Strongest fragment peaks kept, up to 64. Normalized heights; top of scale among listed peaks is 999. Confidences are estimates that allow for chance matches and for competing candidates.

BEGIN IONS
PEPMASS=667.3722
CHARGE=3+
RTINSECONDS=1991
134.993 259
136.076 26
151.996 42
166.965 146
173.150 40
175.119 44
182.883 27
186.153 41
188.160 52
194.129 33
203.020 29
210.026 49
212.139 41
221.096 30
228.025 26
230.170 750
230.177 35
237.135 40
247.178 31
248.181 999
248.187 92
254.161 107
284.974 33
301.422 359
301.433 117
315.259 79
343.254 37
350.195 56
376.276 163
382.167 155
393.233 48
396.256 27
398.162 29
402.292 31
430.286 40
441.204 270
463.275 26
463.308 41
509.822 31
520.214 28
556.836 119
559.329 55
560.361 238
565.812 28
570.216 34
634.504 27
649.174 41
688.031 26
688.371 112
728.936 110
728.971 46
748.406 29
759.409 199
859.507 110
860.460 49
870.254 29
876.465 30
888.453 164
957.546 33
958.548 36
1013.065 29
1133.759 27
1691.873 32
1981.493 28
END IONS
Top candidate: (tmt)-LSEEAEPRPTTPSK(tmt)
Confidence: 99%
Other possibilities: none
Elemental formula: C81[13C]8H148N20[15N]2O29
Calculated monoisotopic mass: 1999.0992 Da
Precursor error: -2.2 ppm
Share of listed intensity explained: 36%
Bond coverage: 10 of 13
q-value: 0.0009
Organism: Mus musculus
Neutral mass: 1999.095 Da
Order not shown by the fragments: P7-R8, P9-T11
Explained peaks:
- whole tag, 230.170
- a1, 315.259
- b1, 343.254
- y1, 376.276
- a2, 402.292
- b2, 430.286
- y2, 463.308
- y8^2, 556.836
- b3, 559.329
- y3, 560.361
- b4, 688.371
- b5, 759.409
- y6, 859.507
- a6, 860.460
- b6, 888.453

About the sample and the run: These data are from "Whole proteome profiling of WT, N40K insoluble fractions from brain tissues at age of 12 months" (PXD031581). The biological source of the sample is Mus musculus. Recorded for this sample: run type: fraction series; material: hippocampus; time: 12 months of age; extract: RIPA-insoluble fraction (8 M urea, 2% SDS); tmt mix: wild type and N40K transgenic; fraction: 34. Cleaved with trypsin. Note that the data were acquired on Q Exactive HF with HCD fragmentation.